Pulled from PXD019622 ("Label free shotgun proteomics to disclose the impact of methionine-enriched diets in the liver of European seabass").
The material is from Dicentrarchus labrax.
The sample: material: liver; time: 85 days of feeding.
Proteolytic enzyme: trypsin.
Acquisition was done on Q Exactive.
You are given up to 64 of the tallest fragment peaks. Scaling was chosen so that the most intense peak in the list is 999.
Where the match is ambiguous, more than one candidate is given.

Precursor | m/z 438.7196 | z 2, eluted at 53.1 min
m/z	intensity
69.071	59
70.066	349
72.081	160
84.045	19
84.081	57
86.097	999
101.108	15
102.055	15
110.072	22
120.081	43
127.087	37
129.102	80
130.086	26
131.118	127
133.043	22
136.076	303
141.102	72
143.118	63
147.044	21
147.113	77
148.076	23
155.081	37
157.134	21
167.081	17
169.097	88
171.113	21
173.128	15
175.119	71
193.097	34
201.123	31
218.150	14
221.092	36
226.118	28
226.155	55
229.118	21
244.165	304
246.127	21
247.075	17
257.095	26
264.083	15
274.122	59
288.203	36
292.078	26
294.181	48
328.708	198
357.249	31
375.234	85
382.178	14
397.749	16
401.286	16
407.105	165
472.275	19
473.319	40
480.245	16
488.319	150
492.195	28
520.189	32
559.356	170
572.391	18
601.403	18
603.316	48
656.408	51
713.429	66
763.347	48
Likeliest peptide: IC(cam)MDIPK
P(correct): 0.99
Molecular formula: C37H65N9O11S2
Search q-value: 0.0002
Measured neutral mass: 875.425 Da
Order not shown by the fragments: none
Assigned peaks:
- 70.066: P immonium
- 84.081: K-NH3 immonium
- 86.097: L/I immonium
- 101.108: K immonium
- 129.102: y1-H2O
- 130.086: y1-NH3
- 133.043: C(cam) immonium
- 147.113: y1
- 201.123: int. DI-CO
- 226.155: y2-H2O
- 229.118: int. DI
- 244.165: y2
- 246.127: a2
- 247.075: int. MD
- 264.083: int. C(cam)M-CO
- 274.122: b2
- 292.078: int. C(cam)M
- 357.249: y3
- 382.178: y6^2
- 407.105: int. C(cam)MD
- 472.275: y4
- 492.195: a4
- 520.189: b4
- 603.316: y5
- 763.347: y6
Probable second peptide in the scan: YGPALSIR/2 at m/z 438.75, with y1 175.119, b2 221.092, y2 288.203, y3 375.234, y4 488.319, y5 559.356, y6 656.408, y7 713.429